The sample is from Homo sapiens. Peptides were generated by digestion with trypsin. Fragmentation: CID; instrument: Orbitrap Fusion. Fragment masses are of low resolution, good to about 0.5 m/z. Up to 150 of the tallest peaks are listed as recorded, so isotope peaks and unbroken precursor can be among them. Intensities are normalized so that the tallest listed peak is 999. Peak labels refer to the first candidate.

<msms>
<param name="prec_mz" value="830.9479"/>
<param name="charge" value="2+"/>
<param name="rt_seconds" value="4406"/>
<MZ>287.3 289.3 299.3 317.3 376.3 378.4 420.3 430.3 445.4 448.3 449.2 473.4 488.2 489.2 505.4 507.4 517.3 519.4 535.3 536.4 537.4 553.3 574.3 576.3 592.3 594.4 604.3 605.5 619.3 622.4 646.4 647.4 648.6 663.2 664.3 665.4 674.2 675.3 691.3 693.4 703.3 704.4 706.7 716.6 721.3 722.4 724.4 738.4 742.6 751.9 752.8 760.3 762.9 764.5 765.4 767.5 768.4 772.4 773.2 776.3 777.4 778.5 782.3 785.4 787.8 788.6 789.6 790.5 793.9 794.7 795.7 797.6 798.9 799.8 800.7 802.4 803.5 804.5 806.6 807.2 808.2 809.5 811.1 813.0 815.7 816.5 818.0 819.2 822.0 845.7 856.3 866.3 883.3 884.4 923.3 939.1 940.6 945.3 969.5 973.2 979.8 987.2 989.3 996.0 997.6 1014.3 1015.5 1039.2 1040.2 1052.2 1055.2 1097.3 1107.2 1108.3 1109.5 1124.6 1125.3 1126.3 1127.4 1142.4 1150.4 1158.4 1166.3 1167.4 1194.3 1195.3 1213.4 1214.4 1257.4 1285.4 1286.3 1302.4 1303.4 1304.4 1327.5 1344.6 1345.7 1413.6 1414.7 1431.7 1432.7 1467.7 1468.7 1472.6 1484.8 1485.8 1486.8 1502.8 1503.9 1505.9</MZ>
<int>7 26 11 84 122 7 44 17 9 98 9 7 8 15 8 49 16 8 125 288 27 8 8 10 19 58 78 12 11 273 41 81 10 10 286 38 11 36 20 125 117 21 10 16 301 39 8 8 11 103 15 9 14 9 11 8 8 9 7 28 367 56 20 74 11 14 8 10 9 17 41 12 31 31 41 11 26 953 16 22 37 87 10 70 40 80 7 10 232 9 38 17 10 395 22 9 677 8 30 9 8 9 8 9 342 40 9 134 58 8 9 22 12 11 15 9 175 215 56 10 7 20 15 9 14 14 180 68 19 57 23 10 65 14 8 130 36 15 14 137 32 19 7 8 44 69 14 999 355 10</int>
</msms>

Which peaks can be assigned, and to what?
940.6 → y(5)
884.4 → b(6)
777.4 → y(4)
997.6 → b(7)
721.3 → b(5)
536.4 → y(2)
664.3 → y(3)
622.4 → b(4)
822.0 → precursor-H2O++
1126.3 → y(7)
1213.4 → y(8)
1125.3 → b(8)
1344.6 → y(9)
535.3 → b(3)
693.4 → a(5)
376.3 → y(1)
703.3 → b(5)-H2O
448.3 → b(2)
317.3 → b(1)
647.4 → y(3)-NH3
604.3 → b(4)-H2O
1214.4 → y(8) M+1
594.4 → a(4)
1285.4 → b(9)
778.5 → y(4) M+1
1127.4 → y(7) M+1
507.4 → a(3)
420.3 → a(2)
646.4 → y(3)-H2O
722.4 → b(5) M+1
665.4 → y(3) M+1
856.3 → a(6)
1345.7 → y(9) M+1
969.5 → a(7)
537.4 → y(2) M+1
289.3 → a(1)
1286.3 → b(9) M+1
704.4 → b(5)-H2O M+1
605.5 → b(4)-H2O M+1
648.6 → y(3)-NH3 M+1
449.2 → b(2) M+1

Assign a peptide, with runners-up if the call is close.
[TMT6plex]-SMSSVYLQC[Carbamidomethyl]K[TMT6plex]
ID confidence: 99%

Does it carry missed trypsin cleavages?
Missed cleavages: none.

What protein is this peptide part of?
CUB and zona pellucida-like domain-containing protein 1 (CUZD1, Q86UP6), residues 490 to 499.